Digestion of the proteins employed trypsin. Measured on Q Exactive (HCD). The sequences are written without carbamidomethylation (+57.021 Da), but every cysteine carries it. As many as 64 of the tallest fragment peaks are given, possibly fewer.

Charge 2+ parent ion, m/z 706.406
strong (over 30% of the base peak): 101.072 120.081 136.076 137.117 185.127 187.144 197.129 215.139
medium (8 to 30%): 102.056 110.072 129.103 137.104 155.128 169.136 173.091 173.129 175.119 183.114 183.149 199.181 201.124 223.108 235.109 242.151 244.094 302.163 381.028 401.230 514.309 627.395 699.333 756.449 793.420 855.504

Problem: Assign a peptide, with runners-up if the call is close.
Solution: ITVNEVELLVM(ox)K(+8)
Reliability: 99%

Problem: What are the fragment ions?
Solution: 102.056 immonium E, 137.117 y1-H2O, 155.128 y1, 187.144 a2, 197.129 b2-H2O, 215.139 b2, 302.163 y2, 401.230 y3, 514.309 y4, 627.395 y5, 756.449 y6, 855.504 y7

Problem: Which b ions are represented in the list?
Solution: b2.

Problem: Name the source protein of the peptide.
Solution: 26S proteasome non-ATPase regulatory subunit 13 (PSMD13, Q9UNM6, Homo sapiens), residues 302 to 313.

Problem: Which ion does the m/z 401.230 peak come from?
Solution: m/z 401.230 corresponds to y3, i.e. the last 3 residues (VMK), charge 1+.